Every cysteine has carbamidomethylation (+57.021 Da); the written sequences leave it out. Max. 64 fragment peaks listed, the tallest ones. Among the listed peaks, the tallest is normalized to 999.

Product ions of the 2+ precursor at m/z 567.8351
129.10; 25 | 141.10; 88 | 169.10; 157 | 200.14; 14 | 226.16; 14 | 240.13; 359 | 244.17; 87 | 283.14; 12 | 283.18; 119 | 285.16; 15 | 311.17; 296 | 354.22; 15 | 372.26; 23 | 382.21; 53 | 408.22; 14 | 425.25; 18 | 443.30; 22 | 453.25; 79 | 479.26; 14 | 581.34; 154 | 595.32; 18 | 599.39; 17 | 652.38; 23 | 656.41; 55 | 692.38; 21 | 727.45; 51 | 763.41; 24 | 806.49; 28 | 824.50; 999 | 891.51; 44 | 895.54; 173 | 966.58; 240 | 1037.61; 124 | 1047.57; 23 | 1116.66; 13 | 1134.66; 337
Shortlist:
1) PAAAPAGGVAKPK (0.99)
Chemical formula: C51H87N15O14
Explained intensity: 92%
Bond coverage: 10 of 12
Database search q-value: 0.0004
Protein match: Large ribosomal subunit protein eL6 (LOC113503104, A0A7E5WJ27)
Neutral mass: 1133.656 Da
Labelled peaks:
y(1)-H2O: 129.10
a(2): 141.10
b(2): 169.10
internal AK: 200.14
y(2)-H2O: 226.16
b(3): 240.13
y(2): 244.17
internal PAGG: 283.14
a(4): 283.18
internal AGGV: 285.16
b(4): 311.17
y(3): 372.26
internal PAGGV: 382.21
b(5): 408.22
y(4): 443.30
internal PAGGVA: 453.25
b(6): 479.26
y(6): 599.39
y(7): 656.41
b(9): 692.38
y(8): 727.45
b(10): 763.41
y(9): 824.50
b(11): 891.51
y(10): 895.54
y(11): 966.58
y(12): 1037.61
precursor: 1134.66

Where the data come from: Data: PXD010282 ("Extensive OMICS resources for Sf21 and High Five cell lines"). The study's record names Spodoptera frugiperda and Trichoplusia ni. Conditions of this sample: strain: High Five; material: cells; extract: tryptic peptides, high pH reversed-phase prefractionated; method: MaxQuant Andromeda peak list, HCD FTMS. The digestion used trypsin. The peak lists were processed by MaxQuant, which moves fragments of known charge to their 1+ m/z.